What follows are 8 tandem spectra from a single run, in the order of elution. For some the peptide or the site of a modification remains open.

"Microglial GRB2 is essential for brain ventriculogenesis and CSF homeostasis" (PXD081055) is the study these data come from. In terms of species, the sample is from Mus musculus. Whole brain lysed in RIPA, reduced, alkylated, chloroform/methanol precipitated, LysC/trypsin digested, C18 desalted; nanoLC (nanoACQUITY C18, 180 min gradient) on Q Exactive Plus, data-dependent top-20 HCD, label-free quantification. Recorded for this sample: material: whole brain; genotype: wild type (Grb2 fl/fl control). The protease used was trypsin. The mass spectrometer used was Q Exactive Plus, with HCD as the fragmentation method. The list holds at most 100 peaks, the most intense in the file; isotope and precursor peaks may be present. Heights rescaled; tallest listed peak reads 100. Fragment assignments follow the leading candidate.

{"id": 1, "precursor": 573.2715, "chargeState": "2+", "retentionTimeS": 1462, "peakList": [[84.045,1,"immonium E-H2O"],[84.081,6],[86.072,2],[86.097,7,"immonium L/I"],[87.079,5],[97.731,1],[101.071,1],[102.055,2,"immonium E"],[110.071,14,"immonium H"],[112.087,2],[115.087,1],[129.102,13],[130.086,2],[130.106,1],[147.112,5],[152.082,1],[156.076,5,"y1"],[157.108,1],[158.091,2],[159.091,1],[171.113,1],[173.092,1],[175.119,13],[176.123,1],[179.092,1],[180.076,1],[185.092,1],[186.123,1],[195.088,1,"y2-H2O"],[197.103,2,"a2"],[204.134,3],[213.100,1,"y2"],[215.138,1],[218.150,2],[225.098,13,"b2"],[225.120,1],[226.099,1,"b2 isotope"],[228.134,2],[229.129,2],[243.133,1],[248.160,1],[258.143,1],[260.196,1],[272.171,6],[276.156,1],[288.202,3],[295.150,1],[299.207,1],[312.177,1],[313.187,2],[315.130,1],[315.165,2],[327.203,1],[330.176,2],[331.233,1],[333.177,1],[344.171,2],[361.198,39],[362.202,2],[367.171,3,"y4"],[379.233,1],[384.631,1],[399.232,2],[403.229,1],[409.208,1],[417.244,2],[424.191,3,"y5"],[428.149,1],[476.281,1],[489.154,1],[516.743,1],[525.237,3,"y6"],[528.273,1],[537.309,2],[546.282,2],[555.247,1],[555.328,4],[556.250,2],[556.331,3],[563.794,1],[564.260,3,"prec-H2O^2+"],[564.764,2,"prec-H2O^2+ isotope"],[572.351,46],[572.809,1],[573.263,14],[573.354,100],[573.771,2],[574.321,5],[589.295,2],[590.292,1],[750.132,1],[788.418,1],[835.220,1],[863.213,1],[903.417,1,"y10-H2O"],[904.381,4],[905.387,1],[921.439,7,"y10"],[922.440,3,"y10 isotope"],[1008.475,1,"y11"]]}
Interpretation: HSPGEITGPGGH
Confidence in the match: 0.99
Calculated monoisotopic mass: 1144.5261 Da | Intensity explained: 17% | Bond coverage: 7 of 11

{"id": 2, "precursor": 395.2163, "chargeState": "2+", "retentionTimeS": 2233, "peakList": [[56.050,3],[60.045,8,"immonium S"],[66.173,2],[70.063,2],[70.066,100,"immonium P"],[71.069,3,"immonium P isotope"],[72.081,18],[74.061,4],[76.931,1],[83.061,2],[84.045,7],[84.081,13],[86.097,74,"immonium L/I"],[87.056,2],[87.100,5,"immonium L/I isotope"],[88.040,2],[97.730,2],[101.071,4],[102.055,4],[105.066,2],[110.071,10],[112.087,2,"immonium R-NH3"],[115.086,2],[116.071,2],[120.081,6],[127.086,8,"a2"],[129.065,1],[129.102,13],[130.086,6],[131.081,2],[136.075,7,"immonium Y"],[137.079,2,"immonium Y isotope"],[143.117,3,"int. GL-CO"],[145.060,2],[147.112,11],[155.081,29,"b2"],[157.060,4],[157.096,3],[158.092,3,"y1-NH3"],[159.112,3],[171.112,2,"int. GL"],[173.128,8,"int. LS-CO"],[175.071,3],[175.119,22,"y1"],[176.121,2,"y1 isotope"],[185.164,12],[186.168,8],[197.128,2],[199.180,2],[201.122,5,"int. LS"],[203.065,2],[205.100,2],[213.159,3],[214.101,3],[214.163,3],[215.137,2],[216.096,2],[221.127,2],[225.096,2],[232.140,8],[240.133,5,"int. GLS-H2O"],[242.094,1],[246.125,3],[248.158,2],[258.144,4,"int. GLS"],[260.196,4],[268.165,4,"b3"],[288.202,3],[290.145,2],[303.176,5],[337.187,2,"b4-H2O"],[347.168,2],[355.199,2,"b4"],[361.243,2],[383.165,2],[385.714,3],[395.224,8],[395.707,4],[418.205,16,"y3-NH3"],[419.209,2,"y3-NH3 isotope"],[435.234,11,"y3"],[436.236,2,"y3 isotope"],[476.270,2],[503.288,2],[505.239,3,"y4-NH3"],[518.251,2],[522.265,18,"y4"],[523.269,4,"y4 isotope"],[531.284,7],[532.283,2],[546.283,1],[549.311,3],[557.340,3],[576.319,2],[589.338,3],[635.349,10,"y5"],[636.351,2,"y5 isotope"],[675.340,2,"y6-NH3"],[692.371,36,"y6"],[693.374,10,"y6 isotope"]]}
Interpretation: PGLSPYR
Confidence in the match: 0.95
Calculated monoisotopic mass: 788.4181 Da | Intensity explained: 62% | Bond coverage: 5 of 6

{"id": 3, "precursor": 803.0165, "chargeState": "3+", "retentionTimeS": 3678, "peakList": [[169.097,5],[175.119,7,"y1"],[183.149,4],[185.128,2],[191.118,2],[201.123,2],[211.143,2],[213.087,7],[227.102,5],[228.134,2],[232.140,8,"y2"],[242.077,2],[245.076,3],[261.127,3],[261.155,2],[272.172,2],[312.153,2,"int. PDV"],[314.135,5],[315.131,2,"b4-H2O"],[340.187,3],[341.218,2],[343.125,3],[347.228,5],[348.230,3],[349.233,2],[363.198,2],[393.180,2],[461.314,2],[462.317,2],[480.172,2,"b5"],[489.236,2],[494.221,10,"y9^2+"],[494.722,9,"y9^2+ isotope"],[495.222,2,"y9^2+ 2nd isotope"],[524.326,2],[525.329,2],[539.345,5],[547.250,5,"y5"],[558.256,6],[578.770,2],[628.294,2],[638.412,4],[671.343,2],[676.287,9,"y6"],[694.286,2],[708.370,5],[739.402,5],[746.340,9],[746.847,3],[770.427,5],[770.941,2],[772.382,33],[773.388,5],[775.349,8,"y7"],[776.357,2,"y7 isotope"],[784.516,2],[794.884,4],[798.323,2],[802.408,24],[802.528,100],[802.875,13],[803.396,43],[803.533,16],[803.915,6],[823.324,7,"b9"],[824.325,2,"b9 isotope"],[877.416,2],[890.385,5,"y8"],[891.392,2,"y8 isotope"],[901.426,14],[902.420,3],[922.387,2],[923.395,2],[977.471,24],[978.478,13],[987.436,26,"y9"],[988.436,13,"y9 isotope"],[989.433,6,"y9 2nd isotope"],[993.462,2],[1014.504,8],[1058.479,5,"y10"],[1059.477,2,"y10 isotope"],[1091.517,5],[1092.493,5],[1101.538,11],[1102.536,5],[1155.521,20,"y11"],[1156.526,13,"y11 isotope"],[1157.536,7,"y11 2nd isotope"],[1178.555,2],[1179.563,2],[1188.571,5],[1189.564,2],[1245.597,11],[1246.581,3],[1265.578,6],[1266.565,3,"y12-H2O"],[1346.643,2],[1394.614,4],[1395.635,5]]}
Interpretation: SSSAM[+15.9949]ASANLADEPAPDVEAEDGR at M+1
Confidence in the match: 0.98
Calculated monoisotopic mass: 2405.0289 Da | Intensity explained: 26% | Bond coverage: 11 of 23

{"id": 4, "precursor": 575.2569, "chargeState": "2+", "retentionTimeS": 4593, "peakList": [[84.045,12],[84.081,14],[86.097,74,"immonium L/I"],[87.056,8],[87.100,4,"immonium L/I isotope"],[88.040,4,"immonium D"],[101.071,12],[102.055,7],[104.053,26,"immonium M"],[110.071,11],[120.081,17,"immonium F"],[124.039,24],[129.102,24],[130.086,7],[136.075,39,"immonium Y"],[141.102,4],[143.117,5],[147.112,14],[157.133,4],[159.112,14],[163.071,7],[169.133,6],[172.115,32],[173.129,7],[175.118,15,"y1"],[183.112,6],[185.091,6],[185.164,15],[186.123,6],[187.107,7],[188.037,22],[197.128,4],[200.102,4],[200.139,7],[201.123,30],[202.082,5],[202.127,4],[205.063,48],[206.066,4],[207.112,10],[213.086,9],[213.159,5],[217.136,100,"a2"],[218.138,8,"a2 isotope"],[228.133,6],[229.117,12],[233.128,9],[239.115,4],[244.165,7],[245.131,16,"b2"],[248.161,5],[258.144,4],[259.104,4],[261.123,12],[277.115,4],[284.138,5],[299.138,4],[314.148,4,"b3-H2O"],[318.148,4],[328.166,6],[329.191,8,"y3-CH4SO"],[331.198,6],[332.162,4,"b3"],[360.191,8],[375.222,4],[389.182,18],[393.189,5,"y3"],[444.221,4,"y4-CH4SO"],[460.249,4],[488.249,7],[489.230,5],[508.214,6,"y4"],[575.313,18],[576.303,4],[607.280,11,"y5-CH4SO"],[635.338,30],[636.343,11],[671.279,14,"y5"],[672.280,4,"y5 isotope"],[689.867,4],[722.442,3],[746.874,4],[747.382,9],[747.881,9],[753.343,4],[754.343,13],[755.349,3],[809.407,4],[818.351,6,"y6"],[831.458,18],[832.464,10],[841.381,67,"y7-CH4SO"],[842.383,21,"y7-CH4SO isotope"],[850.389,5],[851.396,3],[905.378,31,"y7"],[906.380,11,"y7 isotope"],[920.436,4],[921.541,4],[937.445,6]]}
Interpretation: MISFYDM[+15.9949]AR
Confidence in the match: 0.85
Calculated monoisotopic mass: 1148.4995 Da | Intensity explained: 41% | Bond coverage: 6 of 8

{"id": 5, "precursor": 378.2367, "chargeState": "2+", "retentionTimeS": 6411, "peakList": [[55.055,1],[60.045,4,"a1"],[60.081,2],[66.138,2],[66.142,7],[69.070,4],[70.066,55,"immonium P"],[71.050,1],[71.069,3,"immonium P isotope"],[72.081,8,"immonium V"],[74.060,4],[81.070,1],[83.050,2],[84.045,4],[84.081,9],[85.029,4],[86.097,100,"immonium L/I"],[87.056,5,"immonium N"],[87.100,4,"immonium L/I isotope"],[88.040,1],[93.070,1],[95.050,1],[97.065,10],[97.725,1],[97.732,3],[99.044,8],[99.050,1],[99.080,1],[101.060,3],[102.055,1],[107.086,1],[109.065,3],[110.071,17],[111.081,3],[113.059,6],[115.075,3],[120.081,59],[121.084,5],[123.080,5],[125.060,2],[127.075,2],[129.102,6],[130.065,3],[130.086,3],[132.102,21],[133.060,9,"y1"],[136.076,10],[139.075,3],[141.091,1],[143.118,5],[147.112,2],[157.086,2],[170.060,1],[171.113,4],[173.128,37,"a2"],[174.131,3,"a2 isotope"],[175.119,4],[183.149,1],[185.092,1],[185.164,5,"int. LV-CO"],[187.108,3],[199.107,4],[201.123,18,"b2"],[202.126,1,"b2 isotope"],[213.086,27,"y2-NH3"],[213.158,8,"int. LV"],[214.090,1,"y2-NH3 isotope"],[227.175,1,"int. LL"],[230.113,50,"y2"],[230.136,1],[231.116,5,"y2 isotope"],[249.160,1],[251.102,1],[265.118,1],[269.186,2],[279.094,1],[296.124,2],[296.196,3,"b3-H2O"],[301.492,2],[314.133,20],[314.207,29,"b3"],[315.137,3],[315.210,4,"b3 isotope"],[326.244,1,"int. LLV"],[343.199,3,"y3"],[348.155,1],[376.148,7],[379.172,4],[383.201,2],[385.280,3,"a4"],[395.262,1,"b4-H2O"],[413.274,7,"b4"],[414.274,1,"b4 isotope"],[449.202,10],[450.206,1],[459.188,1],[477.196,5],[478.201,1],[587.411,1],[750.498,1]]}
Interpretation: SLLVIPN
Confidence in the match: 0.90
Calculated monoisotopic mass: 754.4589 Da | Intensity explained: 55% | Bond coverage: 5 of 6

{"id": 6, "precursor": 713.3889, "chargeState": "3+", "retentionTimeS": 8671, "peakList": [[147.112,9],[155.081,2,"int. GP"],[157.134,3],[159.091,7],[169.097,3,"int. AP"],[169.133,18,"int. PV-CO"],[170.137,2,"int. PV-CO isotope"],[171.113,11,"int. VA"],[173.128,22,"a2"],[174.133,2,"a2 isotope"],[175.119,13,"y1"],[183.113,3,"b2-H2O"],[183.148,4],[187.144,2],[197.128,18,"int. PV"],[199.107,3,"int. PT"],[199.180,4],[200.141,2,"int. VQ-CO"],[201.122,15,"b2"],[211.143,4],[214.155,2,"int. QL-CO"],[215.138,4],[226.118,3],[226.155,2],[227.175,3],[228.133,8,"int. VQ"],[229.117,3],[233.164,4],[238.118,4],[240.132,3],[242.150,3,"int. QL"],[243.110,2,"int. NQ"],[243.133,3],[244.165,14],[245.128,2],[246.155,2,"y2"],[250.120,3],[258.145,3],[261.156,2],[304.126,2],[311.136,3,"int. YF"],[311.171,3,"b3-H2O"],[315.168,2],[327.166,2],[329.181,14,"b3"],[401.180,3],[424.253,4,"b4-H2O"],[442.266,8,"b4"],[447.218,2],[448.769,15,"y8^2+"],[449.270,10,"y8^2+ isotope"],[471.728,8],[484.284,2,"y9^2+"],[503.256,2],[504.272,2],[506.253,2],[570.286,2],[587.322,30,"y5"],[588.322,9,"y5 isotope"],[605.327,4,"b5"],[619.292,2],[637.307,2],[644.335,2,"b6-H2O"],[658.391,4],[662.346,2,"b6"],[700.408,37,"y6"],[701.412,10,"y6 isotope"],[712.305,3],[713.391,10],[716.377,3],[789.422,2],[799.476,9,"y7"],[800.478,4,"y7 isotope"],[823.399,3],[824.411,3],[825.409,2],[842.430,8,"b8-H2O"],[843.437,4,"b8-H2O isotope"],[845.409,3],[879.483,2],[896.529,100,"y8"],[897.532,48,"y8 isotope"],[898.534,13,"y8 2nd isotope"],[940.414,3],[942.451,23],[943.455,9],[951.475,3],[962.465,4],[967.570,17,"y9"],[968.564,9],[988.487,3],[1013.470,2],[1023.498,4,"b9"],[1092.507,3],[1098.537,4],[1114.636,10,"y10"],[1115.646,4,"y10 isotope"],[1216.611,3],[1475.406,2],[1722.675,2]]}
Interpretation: TVQLYGPTYFAPVINQVAR at M+1
Confidence in the match: 0.99
Calculated monoisotopic mass: 2136.1368 Da | Intensity explained: 69% | Bond coverage: 13 of 18

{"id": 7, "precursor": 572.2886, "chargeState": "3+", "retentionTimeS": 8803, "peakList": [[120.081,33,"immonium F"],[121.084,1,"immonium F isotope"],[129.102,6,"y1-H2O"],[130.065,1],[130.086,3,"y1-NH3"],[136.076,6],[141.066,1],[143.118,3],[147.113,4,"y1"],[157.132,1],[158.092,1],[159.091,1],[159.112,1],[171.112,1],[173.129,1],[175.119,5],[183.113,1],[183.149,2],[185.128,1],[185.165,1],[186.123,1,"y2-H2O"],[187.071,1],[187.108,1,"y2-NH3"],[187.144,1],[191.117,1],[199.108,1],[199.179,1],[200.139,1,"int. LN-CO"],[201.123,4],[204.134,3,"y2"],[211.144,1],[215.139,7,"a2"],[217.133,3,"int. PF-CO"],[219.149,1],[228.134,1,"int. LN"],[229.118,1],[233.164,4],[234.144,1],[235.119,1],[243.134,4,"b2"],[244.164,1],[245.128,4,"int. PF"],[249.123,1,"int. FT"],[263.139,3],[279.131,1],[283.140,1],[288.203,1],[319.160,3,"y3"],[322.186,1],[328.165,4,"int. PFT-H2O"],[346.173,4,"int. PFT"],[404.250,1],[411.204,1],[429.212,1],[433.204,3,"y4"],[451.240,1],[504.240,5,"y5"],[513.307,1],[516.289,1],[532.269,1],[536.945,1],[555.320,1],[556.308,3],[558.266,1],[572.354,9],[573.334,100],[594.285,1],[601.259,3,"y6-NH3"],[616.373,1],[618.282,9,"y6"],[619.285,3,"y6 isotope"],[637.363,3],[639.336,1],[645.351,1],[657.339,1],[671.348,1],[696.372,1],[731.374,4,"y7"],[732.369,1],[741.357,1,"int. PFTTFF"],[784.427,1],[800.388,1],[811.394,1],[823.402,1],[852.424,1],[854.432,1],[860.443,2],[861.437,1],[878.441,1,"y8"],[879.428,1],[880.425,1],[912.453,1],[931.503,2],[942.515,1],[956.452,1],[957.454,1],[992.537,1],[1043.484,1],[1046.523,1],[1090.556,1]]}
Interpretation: IEPFTTFFLNANDGK at M+1
Confidence in the match: 0.99
Calculated monoisotopic mass: 1712.8410 Da | Intensity explained: 35% | Bond coverage: 9 of 14

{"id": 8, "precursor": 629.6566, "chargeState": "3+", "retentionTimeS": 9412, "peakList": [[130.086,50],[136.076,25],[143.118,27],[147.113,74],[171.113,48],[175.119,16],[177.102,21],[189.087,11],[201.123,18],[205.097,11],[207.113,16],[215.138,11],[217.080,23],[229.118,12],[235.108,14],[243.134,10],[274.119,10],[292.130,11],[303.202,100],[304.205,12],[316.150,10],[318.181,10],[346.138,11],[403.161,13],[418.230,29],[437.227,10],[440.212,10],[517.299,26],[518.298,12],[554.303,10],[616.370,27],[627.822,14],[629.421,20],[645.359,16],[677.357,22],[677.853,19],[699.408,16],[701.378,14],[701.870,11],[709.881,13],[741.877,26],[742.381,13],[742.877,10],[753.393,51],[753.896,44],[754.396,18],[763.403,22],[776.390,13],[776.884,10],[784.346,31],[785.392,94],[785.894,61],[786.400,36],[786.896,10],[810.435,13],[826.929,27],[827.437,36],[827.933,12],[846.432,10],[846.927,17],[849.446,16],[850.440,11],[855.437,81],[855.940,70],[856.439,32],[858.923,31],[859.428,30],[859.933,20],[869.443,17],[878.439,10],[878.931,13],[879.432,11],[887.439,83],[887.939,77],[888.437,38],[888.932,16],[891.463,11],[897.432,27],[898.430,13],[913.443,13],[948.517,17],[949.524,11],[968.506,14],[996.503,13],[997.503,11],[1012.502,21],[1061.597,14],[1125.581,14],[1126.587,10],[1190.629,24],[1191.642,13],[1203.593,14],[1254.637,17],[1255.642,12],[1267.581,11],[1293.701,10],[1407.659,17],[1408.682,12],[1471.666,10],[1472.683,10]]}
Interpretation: no reliable match